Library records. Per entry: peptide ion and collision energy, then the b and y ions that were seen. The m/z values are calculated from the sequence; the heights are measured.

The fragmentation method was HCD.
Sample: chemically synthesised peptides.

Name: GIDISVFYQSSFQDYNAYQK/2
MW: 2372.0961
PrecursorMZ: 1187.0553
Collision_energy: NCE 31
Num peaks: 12
171.113 24 b2+
275.171 34 y2+
286.140 100 b3+
438.235 35 y3+
509.272 35 y4+
623.315 46 y5+
786.378 34 y6+
901.405 36 y7+
1029.464 32 y8+
1263.564 36 y10+
1350.596 99 y11+
1788.786 46 y14+

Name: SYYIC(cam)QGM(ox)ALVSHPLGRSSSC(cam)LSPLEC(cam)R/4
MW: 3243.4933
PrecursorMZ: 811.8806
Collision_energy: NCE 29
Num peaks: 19
175.119 22 y1+
251.103 63 b2+
335.150 18 y2+
414.166 64 b3+
527.250 12 b4+
674.329 13 y5+
754.851 21 y13++
761.361 12 y6+
810.728 55 y22+++
853.414 77 y23+++
859.919 100 y15++
906.757 73 y24+++
928.449 17 y16++
944.452 32 y25+++
971.965 64 y17++
1021.499 45 y18++
1078.041 32 y19++
1113.560 24 y20++
1215.588 30 y22++

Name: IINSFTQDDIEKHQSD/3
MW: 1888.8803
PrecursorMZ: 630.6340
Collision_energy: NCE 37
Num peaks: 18
134.045 19 y1+
221.077 11 y2+
227.175 67 b2+
341.218 9 b3+
486.194 100 y4+
543.739 2 y9++
607.768 8 y10++
614.289 54 y5+
658.292 25 y11++
731.826 12 y12++
743.332 34 y6+
775.342 8 y13++
832.363 17 y14++
856.416 19 y7+
971.443 28 y8+
1086.470 38 y9+
1214.528 10 y10+
1315.576 19 y11+

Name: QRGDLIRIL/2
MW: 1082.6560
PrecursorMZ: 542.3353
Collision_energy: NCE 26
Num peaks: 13
132.102 26 y1+
245.186 18 y2+
285.167 21 b2+
401.287 13 y3+
420.246 100 b7++
457.215 93 b4+
476.788 44 b8++
514.371 12 y4+
570.299 7 b5+
627.455 89 y5+
683.383 18 b6+
742.482 6 y6+
799.504 48 y7+

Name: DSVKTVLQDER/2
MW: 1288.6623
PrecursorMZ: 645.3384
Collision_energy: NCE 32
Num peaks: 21
175.119 12 y1+
203.066 10 b2+
302.135 3 b3+
304.162 61 y2+
419.188 5 y3+
430.230 4 b4+
494.775 27 y8++
531.277 10 b5+
544.309 5 y9++
547.247 11 y4+
587.825 8 y10++
630.346 4 b6+
660.331 32 y5+
743.430 2 b7+
759.400 37 y6+
860.447 100 y7+
871.488 1 b8+
986.515 6 b9+
988.542 37 y8+
1087.611 4 y9+
1115.558 2 b10+

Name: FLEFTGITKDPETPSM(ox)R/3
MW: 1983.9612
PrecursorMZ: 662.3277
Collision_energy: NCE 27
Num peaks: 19
175.119 12 y1+
253.623 8 y4++
261.160 55 b2+
390.202 24 b3+
417.195 12 y7++
506.239 24 y4+
537.271 6 b4+
589.280 14 y10++
607.287 15 y5+
645.822 9 y11++
674.332 38 y12++
724.856 52 y13++
798.390 51 y14++
833.382 33 y7+
862.912 100 y15++
919.454 15 y16++
948.409 13 y8+
1076.504 7 y9+
1152.594 6 b10+

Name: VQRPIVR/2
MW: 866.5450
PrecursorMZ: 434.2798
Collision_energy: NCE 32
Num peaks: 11
175.119 100 y1+
228.134 25 b2+
242.666 4 y4++
274.187 8 y2+
297.690 3 b5++
320.716 8 y5++
384.235 29 b3+
384.746 11 y6++
484.324 95 y4+
594.372 26 b5+
693.441 37 b6+

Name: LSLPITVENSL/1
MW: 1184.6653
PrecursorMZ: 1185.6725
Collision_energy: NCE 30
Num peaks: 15
201.123 28 b2+
219.134 6 y2+
314.207 7 b3+
333.177 16 y3+
411.260 100 b4+
524.344 33 b5+
561.288 10 y5+
625.392 13 b6+
662.336 19 y6+
724.460 9 b7+
853.503 7 b8+
872.472 76 y8+
967.546 7 b9+
985.556 12 y9+
1054.578 9 b10+

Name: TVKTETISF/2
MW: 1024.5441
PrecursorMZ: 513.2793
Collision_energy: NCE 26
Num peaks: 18
166.086 53 y1+
201.123 12 b2+
253.118 100 y2+
329.218 1 b3+
330.682 2 b6++
366.202 2 y3+
387.224 2 b7++
430.266 1 b4+
430.740 10 b8++
467.250 1 y4+
559.309 4 b5+
596.293 1 y5+
660.356 30 b6+
697.340 1 y6+
773.440 43 b7+
825.435 29 y7+
860.472 18 b8+
924.504 1 y8+

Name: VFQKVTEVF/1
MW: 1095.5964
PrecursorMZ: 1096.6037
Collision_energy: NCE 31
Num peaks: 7
247.144 28 b2+
375.203 69 b3+
503.298 46 b4+
602.366 100 b5+
703.414 28 b6+
832.456 62 b7+
931.525 23 b8+

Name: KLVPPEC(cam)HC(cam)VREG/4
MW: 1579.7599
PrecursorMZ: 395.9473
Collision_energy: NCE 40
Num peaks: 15
242.186 17 b2+
341.255 92 b3+
361.183 26 y3+
379.174 39 y6++
438.307 15 b4+
459.189 24 y7++
460.251 34 y4+
523.711 7 y8++
572.237 20 y9++
620.282 100 y5+
620.763 3 y10++
757.341 49 y6+
917.372 33 y7+
1046.414 16 y8+
1143.467 4 y9+